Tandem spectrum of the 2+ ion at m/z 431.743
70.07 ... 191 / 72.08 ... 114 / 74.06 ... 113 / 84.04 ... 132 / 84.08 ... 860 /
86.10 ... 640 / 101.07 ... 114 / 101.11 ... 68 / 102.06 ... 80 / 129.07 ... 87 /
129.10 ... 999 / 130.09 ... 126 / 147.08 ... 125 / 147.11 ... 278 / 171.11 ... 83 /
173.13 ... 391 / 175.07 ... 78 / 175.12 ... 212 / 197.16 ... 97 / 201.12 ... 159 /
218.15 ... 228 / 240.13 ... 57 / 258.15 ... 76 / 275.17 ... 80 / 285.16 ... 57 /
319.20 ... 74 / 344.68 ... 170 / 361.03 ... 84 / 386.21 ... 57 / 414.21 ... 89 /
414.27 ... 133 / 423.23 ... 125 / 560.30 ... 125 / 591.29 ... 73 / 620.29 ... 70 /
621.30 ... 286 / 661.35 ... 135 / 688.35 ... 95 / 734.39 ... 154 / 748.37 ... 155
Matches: {"KLSMQQK": 0.99}
Mods: none; Intensity explained: 55%; Bond coverage: 4 of 6; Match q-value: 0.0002; From protein: 17S U2 SnRNP complex component HTATSF1 (HTATSF1, O43719); Location: 239-245
Fragment annotation:
- y1, 147.11
- y2, 275.17
- y5, 621.30
- y6, 734.39
- y1-H2O, 129.10
- y1-NH3, 130.09
- y2-NH3, 258.15
- y3-NH3, 386.21
- a1, 101.11
- prec-NH3²⁺, 423.23
- immonium Q-NH3, 84.04
- immonium K-NH3, 84.08
- immonium L/I, 86.10
- immonium Q, 101.07

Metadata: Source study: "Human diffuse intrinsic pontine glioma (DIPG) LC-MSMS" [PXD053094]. Sample organism: Homo sapiens. Recorded for this sample: material: anti-Flag immunoprecipitate from whole-cell lysate; extract: Flag affinity pull-down, SDS-PAGE gel bands. Peptides were generated by digestion with trypsin. Measured on Q Exactive HF (HCD).